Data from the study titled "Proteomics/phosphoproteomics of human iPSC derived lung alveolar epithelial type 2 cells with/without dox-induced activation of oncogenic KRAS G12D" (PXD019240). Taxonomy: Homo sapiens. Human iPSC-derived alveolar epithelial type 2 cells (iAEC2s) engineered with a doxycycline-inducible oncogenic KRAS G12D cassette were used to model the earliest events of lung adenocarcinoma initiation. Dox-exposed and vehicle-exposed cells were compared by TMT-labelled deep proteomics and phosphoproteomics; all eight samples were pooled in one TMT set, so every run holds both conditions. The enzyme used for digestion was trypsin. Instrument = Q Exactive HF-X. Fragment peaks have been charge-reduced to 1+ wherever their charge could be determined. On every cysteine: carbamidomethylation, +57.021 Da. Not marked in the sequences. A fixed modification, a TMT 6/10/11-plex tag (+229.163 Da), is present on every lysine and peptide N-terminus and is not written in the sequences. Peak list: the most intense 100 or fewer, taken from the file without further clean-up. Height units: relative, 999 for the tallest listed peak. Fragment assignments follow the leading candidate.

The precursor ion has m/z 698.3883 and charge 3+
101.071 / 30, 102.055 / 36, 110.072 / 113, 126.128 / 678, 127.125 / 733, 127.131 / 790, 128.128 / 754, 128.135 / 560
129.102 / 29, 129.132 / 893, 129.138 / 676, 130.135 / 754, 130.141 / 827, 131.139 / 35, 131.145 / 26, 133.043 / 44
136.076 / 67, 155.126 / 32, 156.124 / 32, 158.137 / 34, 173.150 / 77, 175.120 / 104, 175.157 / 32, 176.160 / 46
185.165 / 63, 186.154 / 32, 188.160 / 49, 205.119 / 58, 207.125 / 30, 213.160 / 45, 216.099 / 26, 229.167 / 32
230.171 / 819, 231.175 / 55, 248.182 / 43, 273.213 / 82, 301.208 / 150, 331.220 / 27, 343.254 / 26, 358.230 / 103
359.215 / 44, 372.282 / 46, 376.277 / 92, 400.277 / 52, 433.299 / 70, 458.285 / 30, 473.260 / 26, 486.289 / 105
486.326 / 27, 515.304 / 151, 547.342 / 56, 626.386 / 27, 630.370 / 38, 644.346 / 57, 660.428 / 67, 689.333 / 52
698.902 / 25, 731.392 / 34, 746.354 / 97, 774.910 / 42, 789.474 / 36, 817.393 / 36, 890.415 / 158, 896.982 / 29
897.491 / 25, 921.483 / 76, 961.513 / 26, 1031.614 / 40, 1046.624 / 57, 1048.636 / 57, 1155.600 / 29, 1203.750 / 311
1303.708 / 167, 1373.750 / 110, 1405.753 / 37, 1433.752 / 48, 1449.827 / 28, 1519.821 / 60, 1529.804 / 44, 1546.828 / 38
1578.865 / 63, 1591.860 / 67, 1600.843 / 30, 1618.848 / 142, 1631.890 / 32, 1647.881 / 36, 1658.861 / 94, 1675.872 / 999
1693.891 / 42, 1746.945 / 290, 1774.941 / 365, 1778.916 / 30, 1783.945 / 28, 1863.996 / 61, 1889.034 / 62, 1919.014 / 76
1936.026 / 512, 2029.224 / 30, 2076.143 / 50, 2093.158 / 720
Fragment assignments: y11-H2O at 1675.87, tag reporter at 129.13, tag reporter at 130.14, cleaved tag at 230.17, tag reporter at 127.13, tag reporter at 128.13, tag reporter at 130.14, tag reporter at 127.13, precursor at 2093.16, tag reporter at 126.13, tag reporter at 129.14, tag reporter at 128.14, y12-H2O at 1774.94, y7 at 1203.75, b6 at 890.42, b3 at 515.30, b1 at 301.21, y1 at 376.28, a1 at 273.21, y2 at 433.30, y4 at 660.43, y10 at 1578.87, b4 at 644.35, y3 at 547.34, cleaved tag isotope at 231.18, b2 at 400.28, a2 at 372.28, b10-NH3 at 1529.80, y11 at 1693.89, b10 at 1546.83, y5 at 789.47, immonium E at 102.06, tag reporter at 131.14, y12²⁺ at 896.98, y9 at 1449.83, tag reporter at 131.15, y12²⁺ isotope at 897.49
Assignment: AVDEMN[Deamidated]GKELNGK 0.99
Molecular formula: C81[13C]12H156N19[15N]3O29S
Mass error: -0.6 ppm
Bonds covered: 10 of 12
Stretches of unproven order: M5-N6, G7-K8